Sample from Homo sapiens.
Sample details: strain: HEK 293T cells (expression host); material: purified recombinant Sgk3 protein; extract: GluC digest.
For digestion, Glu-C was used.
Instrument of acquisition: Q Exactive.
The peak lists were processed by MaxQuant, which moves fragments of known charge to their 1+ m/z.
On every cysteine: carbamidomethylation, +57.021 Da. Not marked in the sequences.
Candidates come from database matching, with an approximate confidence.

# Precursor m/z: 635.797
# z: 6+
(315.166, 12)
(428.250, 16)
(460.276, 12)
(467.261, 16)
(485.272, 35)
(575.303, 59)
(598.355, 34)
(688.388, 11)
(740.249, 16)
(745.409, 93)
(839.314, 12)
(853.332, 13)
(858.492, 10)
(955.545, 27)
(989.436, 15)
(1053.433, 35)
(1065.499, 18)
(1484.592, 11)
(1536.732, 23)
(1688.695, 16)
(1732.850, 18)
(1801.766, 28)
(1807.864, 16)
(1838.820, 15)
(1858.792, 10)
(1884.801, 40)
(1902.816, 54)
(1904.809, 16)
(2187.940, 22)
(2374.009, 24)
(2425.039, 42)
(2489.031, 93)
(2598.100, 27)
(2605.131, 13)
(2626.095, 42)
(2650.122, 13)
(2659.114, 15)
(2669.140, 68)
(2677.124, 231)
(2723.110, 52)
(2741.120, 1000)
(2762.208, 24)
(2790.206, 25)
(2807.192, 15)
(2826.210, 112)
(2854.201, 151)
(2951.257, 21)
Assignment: GRCGGRM(+15.99)FDCRDVAFTVGEGEDHDIPIGIDKALE isolated at M+1, probability 0.90
PTMs: oxidation on M7
Molecular formula: C159H250N48O55S3
Calculated mass: 3807.7403 Da
Share of listed intensity explained: 87%
Cleavages seen: 16 of 33
From protein: Peptidyl-prolyl cis-trans isomerase FKBP5 (FKBP5, Q13451)
Protein positions: 174-207
Protein's organism: Homo sapiens
Observed mass: 3808.738 Da (M+1 peak)
Residues the ladder does not order: G1-D9, C10-D12, V13-F15, G18-E19, G20-E21, K31-E34
Assignments: y4 = 460.276 | y5 = 575.303 | y6 = 688.388 | y7 = 745.409 | y8 = 858.492 | y9 = 955.545 | y17 = 1807.864 | b9 = 1053.433 | b12 = 1484.592 | b15 = 1801.766 | b16 = 1902.816 | b19 = 2187.940 | b21 = 2374.009 | b22 = 2489.031 | b23 = 2626.095 | b24 = 2741.120 | b25 = 2854.201 | b26 = 2951.257 | y16-H2O = 1732.850 | b9-CH4SO = 989.436 | b16-CH4SO = 1838.820 | b16-H2O = 1884.801 | b22-CH4SO = 2425.039 | b24-CH4SO = 2677.124 | b24-H2O = 2723.110 | b25-CH4SO = 2790.206 | a23 = 2598.100 | a25 = 2826.210 | internal-DKA = 315.166 | internal-IDKA = 428.250